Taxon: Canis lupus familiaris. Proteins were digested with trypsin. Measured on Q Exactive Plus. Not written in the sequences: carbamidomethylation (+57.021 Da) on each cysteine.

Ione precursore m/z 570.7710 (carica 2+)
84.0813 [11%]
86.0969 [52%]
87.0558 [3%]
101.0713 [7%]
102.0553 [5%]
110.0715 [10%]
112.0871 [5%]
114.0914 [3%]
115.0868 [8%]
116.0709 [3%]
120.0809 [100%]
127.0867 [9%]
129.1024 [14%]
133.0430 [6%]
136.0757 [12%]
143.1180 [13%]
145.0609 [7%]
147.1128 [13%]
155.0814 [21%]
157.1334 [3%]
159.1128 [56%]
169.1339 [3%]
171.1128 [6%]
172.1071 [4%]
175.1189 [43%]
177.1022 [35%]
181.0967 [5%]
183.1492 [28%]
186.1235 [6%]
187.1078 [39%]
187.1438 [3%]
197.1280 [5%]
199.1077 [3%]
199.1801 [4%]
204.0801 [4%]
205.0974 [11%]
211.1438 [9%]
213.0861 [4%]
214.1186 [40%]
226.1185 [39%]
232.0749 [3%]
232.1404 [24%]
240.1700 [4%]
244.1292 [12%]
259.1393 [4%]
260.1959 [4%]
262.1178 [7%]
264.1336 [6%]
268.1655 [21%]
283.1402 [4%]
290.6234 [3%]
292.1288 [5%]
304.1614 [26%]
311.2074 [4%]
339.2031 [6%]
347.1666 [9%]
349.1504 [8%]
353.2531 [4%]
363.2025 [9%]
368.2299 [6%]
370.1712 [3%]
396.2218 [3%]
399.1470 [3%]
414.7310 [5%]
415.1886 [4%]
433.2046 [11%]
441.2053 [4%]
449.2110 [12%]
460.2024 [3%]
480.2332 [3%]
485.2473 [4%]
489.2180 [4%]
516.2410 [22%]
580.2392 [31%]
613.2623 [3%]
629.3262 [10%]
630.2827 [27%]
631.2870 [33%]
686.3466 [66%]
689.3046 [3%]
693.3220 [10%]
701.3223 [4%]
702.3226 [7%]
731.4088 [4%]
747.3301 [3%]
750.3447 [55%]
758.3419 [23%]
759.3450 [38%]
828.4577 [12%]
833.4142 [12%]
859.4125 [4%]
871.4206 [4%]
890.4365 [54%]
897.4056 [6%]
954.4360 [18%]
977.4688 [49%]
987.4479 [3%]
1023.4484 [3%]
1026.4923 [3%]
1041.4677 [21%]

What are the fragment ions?
y1: 175.1189
y2: 304.1614
y3: 433.2046
y4: 580.2392
y5: 693.3220
y5^2+: 347.1666
y6: 750.3447
y7: 897.4056
y7^2+: 449.2110
y8: 954.4360
y9: 1041.4677
b2: 187.1078
b3: 244.1292
y4-CH4SO: 516.2410
y5-CH4SO: 629.3262
y6-CH4SO: 686.3466
y7-CH4SO: 833.4142
y8-CH4SO: 890.4365
y9-CH4SO: 977.4688
y9-H2O: 1023.4484
b3-H2O: 226.1185
a2: 159.1128
internal GFG: 262.1178
internal SGF: 292.1288
internal SGFG: 349.1504
L/I immonium: 86.0969
E immonium: 102.0553
R-NH3 immonium: 112.0871
F immonium: 120.0809

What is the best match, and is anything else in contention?
1. VSGFGIM[Oxidation]EER | 99%

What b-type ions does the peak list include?
b2 and b3.

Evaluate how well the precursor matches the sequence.
Theoretical m/z = 570.7713, thus error = -0.6 ppm.

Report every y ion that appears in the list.
y1, y2, y3, y4, y5, y6, y7, y8 and y9.

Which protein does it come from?
Complement C1r subcomponent (C1R, A0A8I3PJQ7), residues 669 to 678 (shared; other genes: 2).